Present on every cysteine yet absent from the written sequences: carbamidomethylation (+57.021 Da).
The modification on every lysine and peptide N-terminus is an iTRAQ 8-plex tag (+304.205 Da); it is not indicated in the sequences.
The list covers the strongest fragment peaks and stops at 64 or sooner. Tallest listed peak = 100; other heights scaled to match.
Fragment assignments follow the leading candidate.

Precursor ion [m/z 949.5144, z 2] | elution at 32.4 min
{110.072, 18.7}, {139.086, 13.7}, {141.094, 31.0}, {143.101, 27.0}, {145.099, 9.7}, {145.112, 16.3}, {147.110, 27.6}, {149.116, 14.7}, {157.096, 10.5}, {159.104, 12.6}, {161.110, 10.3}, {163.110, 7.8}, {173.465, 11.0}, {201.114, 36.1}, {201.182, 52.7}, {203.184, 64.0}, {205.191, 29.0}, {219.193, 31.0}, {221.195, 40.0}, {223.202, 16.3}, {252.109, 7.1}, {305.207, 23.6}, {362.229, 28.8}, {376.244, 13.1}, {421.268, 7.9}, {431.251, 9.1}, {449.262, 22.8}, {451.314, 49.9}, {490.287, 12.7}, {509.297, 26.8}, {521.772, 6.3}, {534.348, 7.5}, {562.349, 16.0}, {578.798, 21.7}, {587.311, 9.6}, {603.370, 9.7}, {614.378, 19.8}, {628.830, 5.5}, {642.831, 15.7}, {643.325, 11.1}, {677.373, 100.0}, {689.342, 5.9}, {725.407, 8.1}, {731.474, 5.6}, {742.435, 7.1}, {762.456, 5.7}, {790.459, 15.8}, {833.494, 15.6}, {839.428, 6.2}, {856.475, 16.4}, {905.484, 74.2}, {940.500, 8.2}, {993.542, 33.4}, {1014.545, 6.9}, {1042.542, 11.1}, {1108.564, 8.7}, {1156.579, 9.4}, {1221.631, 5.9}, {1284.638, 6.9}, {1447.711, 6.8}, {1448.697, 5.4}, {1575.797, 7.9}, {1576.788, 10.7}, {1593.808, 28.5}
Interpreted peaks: H immonium (110.07), int. HN (252.11), b1 (362.23), a2 (421.27), b2-H2O (431.25), b2 (449.26), y1 (451.31), b7²⁺ (521.77), a3 (534.35), b3 (562.35), b8²⁺ (578.80), y2 (614.38), b9²⁺ (642.83), b4 (677.37), y3-NH3 (725.41), y3 (742.44), a5 (762.46), b5 (790.46), y4 (856.48), b6 (905.48), prec-H2O²⁺ (940.50), y5 (993.54), a7 (1014.55), b7 (1042.54), y6 (1108.56), b8 (1156.58), y7 (1221.63), b9 (1284.64), b10 (1447.71)
Proposed peptide: GSLDIDHNQYK
How sure: 99%
Lower-ranked matches: none found
Chemical formula: C69[13C]14H132N22[15N]2O26
Theoretical neutral mass: 1897.0155 Da
Precursor error: -0.7 ppm
Cleavages seen: 10 of 10
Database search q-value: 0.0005
Termini: one end was not made by the enzyme

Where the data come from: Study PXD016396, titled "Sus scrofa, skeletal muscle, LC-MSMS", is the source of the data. Material from Sus scrofa domesticus was analysed. Digestion of the proteins employed trypsin. Note that the data were acquired on Orbitrap Fusion with HCD fragmentation.